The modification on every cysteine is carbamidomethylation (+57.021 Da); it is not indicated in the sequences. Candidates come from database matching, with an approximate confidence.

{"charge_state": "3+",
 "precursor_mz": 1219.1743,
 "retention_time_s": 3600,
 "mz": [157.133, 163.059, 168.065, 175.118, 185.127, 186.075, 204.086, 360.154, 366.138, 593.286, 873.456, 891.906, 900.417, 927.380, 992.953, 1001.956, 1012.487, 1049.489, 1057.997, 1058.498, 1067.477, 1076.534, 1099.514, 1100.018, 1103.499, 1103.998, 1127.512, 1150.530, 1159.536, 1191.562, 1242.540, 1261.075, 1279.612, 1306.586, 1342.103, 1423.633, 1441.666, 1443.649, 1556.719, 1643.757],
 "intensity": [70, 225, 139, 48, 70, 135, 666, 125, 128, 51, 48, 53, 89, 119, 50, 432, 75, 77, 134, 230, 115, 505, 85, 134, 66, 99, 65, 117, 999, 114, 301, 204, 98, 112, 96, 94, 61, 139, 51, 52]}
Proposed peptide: ALMPFDSLHDDPCLLTN(+1540.53)R
Assignment confidence: good, 90%
Modified residues: an N-glycan of composition HexNAc2Hex7 on N17
Elemental formula: C149H239N27O74S2
Error: -5.5 ppm
Explained intensity: 59%
Bonds covered: 6 of 17
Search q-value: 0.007
Protein match: Myeloperoxidase (Mpo, P11247)
Neutral mass: 3654.501 Da
Order not fixed by the main ion series: A1-L2, P4-H9, P12-N17
Identified fragments:
157.133  a2
168.065  oxonium HexNAc-2H2O
175.118  y1
185.127  b2
186.075  oxonium HexNAc-H2O
204.086  oxonium HexNAc
360.154  internal PFD
366.138  oxonium HexHexNAc
873.456  y7
891.906  y15-NH3^2
900.417  y15^2
1012.487  b9
1057.997  Y0^2
1058.498  Y0^2 iso1
1099.514  a10
1103.499  y9
1127.512  b10
1159.536  Y1^2
1242.540  b11
1261.075  Y2^2
1342.103  Y3^2

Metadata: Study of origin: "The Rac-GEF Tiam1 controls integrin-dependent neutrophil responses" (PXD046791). The sample is from Mus musculus. The study asks how the Rac-GEF Tiam1 controls neutrophil adhesion, migration and effector responses. Proteins binding nucleotide-free GST-Rac1-G15A were pulled down from fMLP-stimulated wild type and Tiam1 knockout mouse neutrophils and identified by mass spectrometry. Experimental condition: material: neutrophils; treatment: fMLP; bait GST-Rac1-G15A; extract: GST-Rac1-G15A pull-down, high-pH reversed-phase fractions. The digest was prepared with trypsin. Fragmentation: HCD; instrument: Orbitrap Fusion Lumos.